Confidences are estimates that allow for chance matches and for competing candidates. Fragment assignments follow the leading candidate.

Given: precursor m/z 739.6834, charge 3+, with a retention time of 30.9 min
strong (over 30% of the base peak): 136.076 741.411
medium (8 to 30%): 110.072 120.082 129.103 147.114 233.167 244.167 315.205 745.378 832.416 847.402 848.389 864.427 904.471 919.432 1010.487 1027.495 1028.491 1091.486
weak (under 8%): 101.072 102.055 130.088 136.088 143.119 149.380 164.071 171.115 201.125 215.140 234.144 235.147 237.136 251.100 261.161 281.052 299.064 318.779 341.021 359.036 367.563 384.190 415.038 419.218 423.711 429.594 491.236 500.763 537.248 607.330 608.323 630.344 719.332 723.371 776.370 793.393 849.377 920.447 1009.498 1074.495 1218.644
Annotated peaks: y1 +K (147.11); y2 +P (244.17); y3 +A (315.21); y6 +DTV (630.34); y7 +N[Deamidated] (745.38); y8 +S (832.42); y9 +S (919.43); y11 +GD (1091.49); b5 (607.33); b7 +EG (793.39); b8 +A (864.43); b9 +Y (1027.50); y1-H2O (129.10); y1-NH3 (130.09); y11-H2O^2 (537.25); b4-NH3 (491.24); b6-NH3 (719.33); b7-NH3 (776.37); b8-NH3 (847.40); b8-H2O^2 (423.71); b9-H2O (1009.50); a1 (101.07); VA-CO internal (143.12); VA internal (171.12); TV internal (201.13); HV internal (237.14); imm(E) (102.06); imm(H) (110.07); imm(Y) (136.08); b9 13C (1028.49)
Best hit: QELHVEGAYVGDSSN[Deamidated]DTVAPK (very strong)
Modified residues: deamidation on N15
Calculated mass: 2216.0233 Da
Organism: Saccharomyces cerevisiae

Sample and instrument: Source organism: Saccharomyces cerevisiae. Experimental condition: material: mitochondria; genotype: fmp40 deletion; method: Orbitrap Exploris 480, DDA positive mode. The proteins were cleaved with trypsin. Fragment ions were generated by HCD.